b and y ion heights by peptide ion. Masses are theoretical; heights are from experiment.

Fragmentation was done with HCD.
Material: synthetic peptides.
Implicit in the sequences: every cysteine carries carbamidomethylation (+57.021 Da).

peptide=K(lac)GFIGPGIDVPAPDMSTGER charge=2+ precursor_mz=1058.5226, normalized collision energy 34
m/z: 175.119; ab: 0.139; ann: y1 | m/z: 258.145; ab: 0.279; ann: b2
m/z: 304.162; ab: 0.009; ann: y2 | m/z: 361.183; ab: 0.021; ann: y3
m/z: 405.213; ab: 0.847; ann: b3 | m/z: 462.231; ab: 0.067; ann: y4
m/z: 518.297; ab: 0.037; ann: b4 | m/z: 549.263; ab: 0.064; ann: y5
m/z: 575.319; ab: 0.037; ann: b5 | m/z: 672.372; ab: 0.014; ann: b6
m/z: 680.303; ab: 0.309; ann: y6 | m/z: 729.393; ab: 0.020; ann: b7
m/z: 795.330; ab: 0.024; ann: y7 | m/z: 842.477; ab: 0.020; ann: b8
m/z: 892.383; ab: 0.210; ann: y8 | m/z: 957.504; ab: 0.013; ann: b9
m/z: 963.420; ab: 0.053; ann: y9 | m/z: 1056.572; ab: 0.013; ann: b10
m/z: 1060.473; ab: 1.000; ann: y10 | m/z: 1159.541; ab: 0.334; ann: y11
m/z: 1274.568; ab: 0.257; ann: y12 | m/z: 1387.652; ab: 0.033; ann: y13
m/z: 1444.674; ab: 0.046; ann: y14 | m/z: 1541.726; ab: 0.236; ann: y15
m/z: 1598.748; ab: 0.338; ann: y16 | m/z: 1711.832; ab: 0.043; ann: y17

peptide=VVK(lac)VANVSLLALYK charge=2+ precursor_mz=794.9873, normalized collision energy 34
m/z: 147.113; ab: 0.124; ann: y1 | m/z: 199.144; ab: 0.179; ann: b2
m/z: 310.176; ab: 0.232; ann: y2 | m/z: 399.260; ab: 1.000; ann: b3
m/z: 423.260; ab: 0.152; ann: y3 | m/z: 494.297; ab: 0.244; ann: y4
m/z: 498.329; ab: 0.150; ann: b4 | m/z: 569.366; ab: 0.043; ann: b5
m/z: 607.381; ab: 0.177; ann: y5 | m/z: 720.465; ab: 0.068; ann: y6
m/z: 782.477; ab: 0.132; ann: b7 | m/z: 807.497; ab: 0.328; ann: y7
m/z: 906.566; ab: 0.111; ann: y8 | m/z: 1020.609; ab: 0.233; ann: y9
m/z: 1091.646; ab: 0.792; ann: y10 | m/z: 1190.714; ab: 0.522; ann: y11
m/z: 1390.830; ab: 0.184; ann: y12

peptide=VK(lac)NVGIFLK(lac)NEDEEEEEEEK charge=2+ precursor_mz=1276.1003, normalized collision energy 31
m/z: 147.113; ab: 0.081; ann: y1 | m/z: 276.155; ab: 0.081; ann: y2
m/z: 300.192; ab: 0.973; ann: b2 | m/z: 405.198; ab: 0.129; ann: y3
m/z: 414.235; ab: 1.000; ann: b3 | m/z: 513.303; ab: 0.326; ann: b4
m/z: 534.241; ab: 0.132; ann: y4 | m/z: 570.325; ab: 0.176; ann: b5
m/z: 663.283; ab: 0.065; ann: y5 | m/z: 683.409; ab: 0.186; ann: b6
m/z: 792.326; ab: 0.114; ann: y6 | m/z: 804.823; ab: 0.003; ann: y12(2+)
m/z: 830.477; ab: 0.098; ann: b7 | m/z: 921.368; ab: 0.050; ann: y7
m/z: 934.900; ab: 0.042; ann: y14(2+) | m/z: 943.561; ab: 0.064; ann: b8
m/z: 1019.952; ab: 0.010; ann: y16(2+) | m/z: 1050.411; ab: 0.110; ann: y8
m/z: 1069.487; ab: 0.042; ann: y17(2+) | m/z: 1143.677; ab: 0.100; ann: b9
m/z: 1165.438; ab: 0.088; ann: y9 | m/z: 1226.566; ab: 0.009; ann: y19(2+)
m/z: 1257.720; ab: 0.003; ann: b10 | m/z: 1294.480; ab: 0.133; ann: y10
m/z: 1386.763; ab: 0.015; ann: b11 | m/z: 1408.523; ab: 0.467; ann: y11
m/z: 1608.640; ab: 0.241; ann: y12 | m/z: 1630.832; ab: 0.006; ann: b13
m/z: 1721.724; ab: 0.147; ann: y13 | m/z: 1868.792; ab: 0.286; ann: y14
m/z: 1981.876; ab: 0.004; ann: y15

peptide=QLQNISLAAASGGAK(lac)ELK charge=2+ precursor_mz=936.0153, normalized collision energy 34
m/z: 147.113; ab: 0.149; ann: y1 | m/z: 242.150; ab: 0.328; ann: b2
m/z: 260.197; ab: 0.157; ann: y2 | m/z: 370.208; ab: 0.275; ann: b3
m/z: 389.239; ab: 0.130; ann: y3 | m/z: 484.251; ab: 0.180; ann: b4
m/z: 589.356; ab: 0.332; ann: y4 | m/z: 597.336; ab: 0.050; ann: b5
m/z: 660.393; ab: 0.119; ann: y5 | m/z: 684.367; ab: 0.037; ann: b6
m/z: 717.414; ab: 0.207; ann: y6 | m/z: 774.436; ab: 0.313; ann: y7
m/z: 861.468; ab: 0.516; ann: y8 | m/z: 932.505; ab: 0.542; ann: y9
m/z: 1003.542; ab: 0.601; ann: y10 | m/z: 1074.579; ab: 0.666; ann: y11
m/z: 1187.663; ab: 0.308; ann: y12 | m/z: 1274.695; ab: 1.000; ann: y13
m/z: 1387.779; ab: 0.128; ann: y14 | m/z: 1501.822; ab: 0.120; ann: y15
m/z: 1629.881; ab: 0.044; ann: y16